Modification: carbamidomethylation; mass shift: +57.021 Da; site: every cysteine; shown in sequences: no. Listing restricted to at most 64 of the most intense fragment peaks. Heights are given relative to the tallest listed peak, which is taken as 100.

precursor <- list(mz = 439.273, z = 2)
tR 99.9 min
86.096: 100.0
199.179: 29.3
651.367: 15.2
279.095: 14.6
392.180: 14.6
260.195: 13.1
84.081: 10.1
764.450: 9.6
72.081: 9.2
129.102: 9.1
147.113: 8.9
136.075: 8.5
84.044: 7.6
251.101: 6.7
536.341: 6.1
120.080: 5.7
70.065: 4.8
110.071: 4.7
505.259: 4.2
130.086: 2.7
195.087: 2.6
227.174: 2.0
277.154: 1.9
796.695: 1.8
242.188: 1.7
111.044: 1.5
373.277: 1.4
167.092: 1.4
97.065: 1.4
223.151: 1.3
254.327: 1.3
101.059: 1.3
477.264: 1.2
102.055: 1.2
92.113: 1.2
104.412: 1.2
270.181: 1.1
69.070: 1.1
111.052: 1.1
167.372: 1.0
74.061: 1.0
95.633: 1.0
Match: LLDYIIK
Est. probability: 0.50
Close rivals: LIDYILK (confidence 0.50)
Labelled peaks under the best match:
y1: 147.113
y2: 260.195
y3: 373.277
y4: 536.341
y5: 651.367
y6: 764.450
b2: 227.174
b4: 505.259
y1-H2O: 129.102
y1-NH3: 130.086
a2: 199.179
a4: 477.264
int(DY-CO): 251.101
int(YI): 277.154
int(DY): 279.095
int(LDY): 392.180
imm(K-NH3): 84.081
imm(L/I): 86.096
imm(Y): 136.075

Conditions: Species: Mytilus edulis. Recorded for this sample: material: digestive gland mitochondria; extract: phosphoprotein enrichment; treatment: hypoxia-reoxygenation (10 min anoxia, 15 min reoxygenation). Protein digestion was performed with trypsin. Recorded on Q Exactive.